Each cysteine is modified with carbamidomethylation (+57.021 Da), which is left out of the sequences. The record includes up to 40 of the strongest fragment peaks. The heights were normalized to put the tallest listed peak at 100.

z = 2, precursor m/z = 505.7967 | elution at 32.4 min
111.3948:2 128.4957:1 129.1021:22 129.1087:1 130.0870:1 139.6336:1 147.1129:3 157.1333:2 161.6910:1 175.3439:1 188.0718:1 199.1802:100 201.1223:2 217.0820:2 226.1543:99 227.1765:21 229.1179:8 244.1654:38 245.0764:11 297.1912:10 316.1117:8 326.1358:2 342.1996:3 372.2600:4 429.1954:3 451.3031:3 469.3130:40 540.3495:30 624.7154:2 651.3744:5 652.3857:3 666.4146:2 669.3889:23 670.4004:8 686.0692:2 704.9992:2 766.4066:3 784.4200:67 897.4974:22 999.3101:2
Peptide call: ILDEAPKPK
Conf.: confident
Modifications: none | Calculated monoisotopic mass: 1009.5808 Da | Mass error: -1.9 ppm | Explained intensity: 94% | Bond coverage: 8 of 8
Peak identities: 199.1802 -> a2; 226.1543 -> y2-H2O; 784.4200 -> y7; 469.3130 -> y4; 244.1654 -> y2; 540.3495 -> y5; 669.3889 -> y6; 897.4974 -> y8; 129.1021 -> y1-H2O; 227.1765 -> b2; 245.0764 -> DE internal; 297.1912 -> APK internal; 229.1179 -> LD internal; 316.1117 -> DEA internal; 651.3744 -> y6-H2O; 372.2600 -> y3; 451.3031 -> y4-H2O; 342.1996 -> b3; 147.1129 -> y1; 766.4066 -> y7-H2O; 429.1954 -> LDEA internal; 217.0820 -> DE-CO internal; 201.1223 -> LD-CO internal; 130.0870 -> y1-NH3

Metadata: The sample originates from Homo sapiens. Fragmentation mode: HCD.